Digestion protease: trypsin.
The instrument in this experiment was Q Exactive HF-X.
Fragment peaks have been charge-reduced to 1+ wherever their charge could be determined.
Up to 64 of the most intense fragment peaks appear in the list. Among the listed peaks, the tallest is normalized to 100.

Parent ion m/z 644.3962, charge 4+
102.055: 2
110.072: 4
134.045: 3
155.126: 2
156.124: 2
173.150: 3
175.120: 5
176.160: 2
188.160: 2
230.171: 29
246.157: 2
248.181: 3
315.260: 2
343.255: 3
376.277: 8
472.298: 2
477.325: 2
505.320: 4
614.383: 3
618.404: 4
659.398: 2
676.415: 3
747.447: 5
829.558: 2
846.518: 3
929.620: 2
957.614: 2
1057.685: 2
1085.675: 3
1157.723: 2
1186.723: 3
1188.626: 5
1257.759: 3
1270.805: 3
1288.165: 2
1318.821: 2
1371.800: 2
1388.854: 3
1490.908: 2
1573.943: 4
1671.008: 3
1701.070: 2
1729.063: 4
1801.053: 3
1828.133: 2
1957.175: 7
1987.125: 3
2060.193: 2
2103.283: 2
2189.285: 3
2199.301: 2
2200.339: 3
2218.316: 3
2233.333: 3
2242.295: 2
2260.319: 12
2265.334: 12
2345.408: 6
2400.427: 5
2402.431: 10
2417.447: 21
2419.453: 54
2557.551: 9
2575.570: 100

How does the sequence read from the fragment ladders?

Charge 4+ and m/z 644.3962 put the neutral mass of the precursor at 2573.556 Da.

Reading from the C-terminal end, the y series starts at water plus a proton (19.018):
y1 376.277: +357.259 = K(+229.16)
y2 505.320: +129.043 = E
y3 618.404: +113.084 = L/I
y4 747.447: +129.043 = E
y5 846.518: +99.071 = V
y(n) 1388.854: +542.336 = a stretch of undetermined residues
y(n) 2103.283: +714.429 = a stretch of undetermined residues
Gap between the last y ion and the whole peptide (MH+): 471.28 = tentatively E + L/I, or N + Q, after taking off the terminal +229.16, order unknown

Take a proton (1.007) as the start and read the b series from the N-terminus:
b1 343.255: +342.248 = L/I with the terminal +229.16
b2 472.298: +129.043 = E
b3 829.558: +357.260 = K(+229.16)
b4 957.614: +128.056 = Q
b5 1085.675: +128.061 = Q
b6 1186.723: +101.048 = T
b7 1257.759: +71.036 = A
b8 1371.800: +114.041 = N
b9 1729.063: +357.263 = K(+229.16)
b10 1828.133: +99.070 = V
b11 1957.175: +129.042 = E
b13 2199.301: +242.126 = tentatively E + L/I, order unknown
Last b ion to MH+ minus water: 357.25 = K(+229.16)

Record: peptide (+229.16)-LEK(+229.16)QQTANK(+229.16)VEIEK(+229.16), matched; mass 2573.556 Da, calculated. Caveat: nothing in these steps tells L from I.

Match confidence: 99%
Identified fragments:
mz,ion
230.17,cleaved tag
376.28,y1
1957.18,b11
747.45,y4
618.40,y3
1729.06,b9
505.32,y2
846.52,y5
1388.85,y8
343.26,b1
1085.68,b5
1257.76,b7
1186.72,b6
2199.30,b13
1371.80,b8
1701.07,a9
315.26,a1
957.61,b4
829.56,b3
472.30,b2
2103.28,y12
1057.69,a5
1828.13,b10
929.62,a4
102.06,immonium E